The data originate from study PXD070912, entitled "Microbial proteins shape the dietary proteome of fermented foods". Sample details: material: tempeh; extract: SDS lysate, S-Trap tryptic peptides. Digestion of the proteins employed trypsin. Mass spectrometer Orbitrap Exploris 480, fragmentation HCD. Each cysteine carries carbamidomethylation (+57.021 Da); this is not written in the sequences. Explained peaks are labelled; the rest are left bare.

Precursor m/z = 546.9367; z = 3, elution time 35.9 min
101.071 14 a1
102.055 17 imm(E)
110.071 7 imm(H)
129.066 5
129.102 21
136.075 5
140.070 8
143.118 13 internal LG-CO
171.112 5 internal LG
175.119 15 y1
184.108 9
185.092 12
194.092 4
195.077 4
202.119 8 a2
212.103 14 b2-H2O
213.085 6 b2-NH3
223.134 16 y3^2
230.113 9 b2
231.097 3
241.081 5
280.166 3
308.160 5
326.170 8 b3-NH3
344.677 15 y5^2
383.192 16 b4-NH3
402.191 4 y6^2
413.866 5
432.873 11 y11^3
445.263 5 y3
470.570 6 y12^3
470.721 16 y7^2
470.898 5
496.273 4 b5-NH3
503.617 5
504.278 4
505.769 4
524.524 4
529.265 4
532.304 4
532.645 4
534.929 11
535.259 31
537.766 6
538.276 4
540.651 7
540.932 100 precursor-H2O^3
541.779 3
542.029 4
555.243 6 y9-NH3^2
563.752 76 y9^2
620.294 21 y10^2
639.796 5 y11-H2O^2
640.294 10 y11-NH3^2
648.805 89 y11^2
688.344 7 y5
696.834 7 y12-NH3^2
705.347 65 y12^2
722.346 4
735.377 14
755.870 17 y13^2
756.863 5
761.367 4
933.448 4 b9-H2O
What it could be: {"QTLGLGEHDQDNRR": 0.99}
Molecular formula: C65H107N25O25 | Calculated monoisotopic mass: 1637.7870 Da | Precursor error: +0.8 ppm | Matched intensity: 74% | Bonds covered: 10 of 13 | Precursor neutral mass: 1637.788 Da